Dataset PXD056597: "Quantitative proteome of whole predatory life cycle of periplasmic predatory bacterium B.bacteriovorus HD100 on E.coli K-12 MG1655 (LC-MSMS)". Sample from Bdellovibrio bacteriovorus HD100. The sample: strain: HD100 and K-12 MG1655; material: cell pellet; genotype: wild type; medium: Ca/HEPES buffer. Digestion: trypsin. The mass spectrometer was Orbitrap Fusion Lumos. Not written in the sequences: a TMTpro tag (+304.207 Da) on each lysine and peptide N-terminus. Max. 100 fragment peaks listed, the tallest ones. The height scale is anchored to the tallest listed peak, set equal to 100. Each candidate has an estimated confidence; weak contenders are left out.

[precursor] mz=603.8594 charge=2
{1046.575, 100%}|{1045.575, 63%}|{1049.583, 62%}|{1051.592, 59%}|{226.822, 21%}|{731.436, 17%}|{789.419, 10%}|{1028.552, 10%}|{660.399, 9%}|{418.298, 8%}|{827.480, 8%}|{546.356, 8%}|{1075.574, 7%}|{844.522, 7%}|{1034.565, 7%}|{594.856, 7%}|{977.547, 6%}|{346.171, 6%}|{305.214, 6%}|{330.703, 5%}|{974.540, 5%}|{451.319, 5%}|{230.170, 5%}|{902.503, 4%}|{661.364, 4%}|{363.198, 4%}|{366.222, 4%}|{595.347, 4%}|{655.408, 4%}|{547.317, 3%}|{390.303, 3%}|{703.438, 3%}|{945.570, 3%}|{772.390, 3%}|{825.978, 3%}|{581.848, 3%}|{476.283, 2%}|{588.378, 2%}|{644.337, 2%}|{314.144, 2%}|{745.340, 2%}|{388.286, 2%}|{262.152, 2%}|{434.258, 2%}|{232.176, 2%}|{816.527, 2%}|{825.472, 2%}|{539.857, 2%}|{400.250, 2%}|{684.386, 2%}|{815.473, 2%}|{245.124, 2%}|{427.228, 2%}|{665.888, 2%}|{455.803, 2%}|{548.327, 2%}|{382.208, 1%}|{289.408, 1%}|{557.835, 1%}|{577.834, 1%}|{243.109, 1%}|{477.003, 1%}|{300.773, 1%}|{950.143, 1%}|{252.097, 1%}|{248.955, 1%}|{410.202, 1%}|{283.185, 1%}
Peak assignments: y2 +SR = 262.152 | y3 +T = 363.198 | y4 +I = 476.283 | y5 +A = 547.317 | y6 +N = 661.364 | y7 +Q = 789.419 | b1 +L = 418.298 | b2 +Q = 546.356 | b3 +N = 660.399 | b4 +A = 731.436 | b5 +I = 844.522 | b6 +T = 945.570 | y2-NH3 = 245.124 | y3-NH3 = 346.171 | y6-NH3 = 644.337 | y7-NH3 = 772.390 | a1 = 390.303 | a4 = 703.438 | a5 = 816.527 | precursor-H2O(2+) = 594.856 | precursor-NH3(2+) = 595.347 | internal QNA = 314.144 | internal QNAI = 427.228 | tag ion = 305.214
Candidates, best first:
  LQNAITSR (prob. 99%)
PTMs: only the fixed ones; Formula: C45[13C]7H92N14[15N]2O16; Explained intensity: 22%; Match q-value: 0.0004; Source protein: protein-secreting ATPase (Bd1596, Q6MMN0); Residues: 227-234; Protein's organism: Bdellovibrio bacteriovorus; Neutral mass: 1205.704 Da; Residues whose order the peaks leave open: S7-R8